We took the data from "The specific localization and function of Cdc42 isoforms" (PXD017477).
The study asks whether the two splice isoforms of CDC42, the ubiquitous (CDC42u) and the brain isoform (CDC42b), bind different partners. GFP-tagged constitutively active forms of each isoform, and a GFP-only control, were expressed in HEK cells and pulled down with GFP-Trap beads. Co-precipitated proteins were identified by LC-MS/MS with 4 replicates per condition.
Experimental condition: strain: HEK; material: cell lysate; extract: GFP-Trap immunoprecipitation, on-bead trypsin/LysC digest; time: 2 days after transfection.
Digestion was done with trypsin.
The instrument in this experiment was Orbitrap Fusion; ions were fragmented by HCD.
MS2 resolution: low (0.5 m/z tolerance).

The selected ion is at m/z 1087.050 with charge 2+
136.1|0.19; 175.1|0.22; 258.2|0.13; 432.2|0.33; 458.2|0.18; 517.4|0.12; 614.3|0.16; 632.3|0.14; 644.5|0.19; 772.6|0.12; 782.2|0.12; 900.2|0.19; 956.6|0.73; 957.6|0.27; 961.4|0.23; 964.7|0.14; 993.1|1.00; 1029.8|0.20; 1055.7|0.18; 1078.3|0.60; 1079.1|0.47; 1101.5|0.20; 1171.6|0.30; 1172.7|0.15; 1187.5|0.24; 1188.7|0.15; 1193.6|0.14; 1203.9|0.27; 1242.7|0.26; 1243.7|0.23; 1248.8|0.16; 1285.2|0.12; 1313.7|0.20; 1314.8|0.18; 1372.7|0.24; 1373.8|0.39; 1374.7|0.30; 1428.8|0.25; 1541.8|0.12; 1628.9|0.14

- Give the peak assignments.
  y(1) (175.1), y(6) (644.5), y(7) (772.6), y(9) (956.6), y(11) (1171.6), y(12) (1242.7), y(13) (1313.7), y(14) (1428.8), y(15) (1541.8), y(16) (1628.9), y(18)^2+ (900.2), y(20)^2+ (1029.8), b(4) (432.2), b(6) (632.3), b(6)-18 (614.3), a(5) (517.4), precursor-18^2+ (1078.3), y(9) isotope (957.6), y(11) isotope (1172.7), y(12) isotope (1243.7), y(13) isotope (1314.8)

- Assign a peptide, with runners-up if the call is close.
  DMQGLSLDAASQPSKGGLLER (prob. 0.99)

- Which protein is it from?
  Multivesicular body subunit 12A (MVB12A, Q96EY5), residues 165 to 185.

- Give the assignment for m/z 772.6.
  m/z 772.6, ion y(7), the last 7 residues (KGGLLER), charge 1+.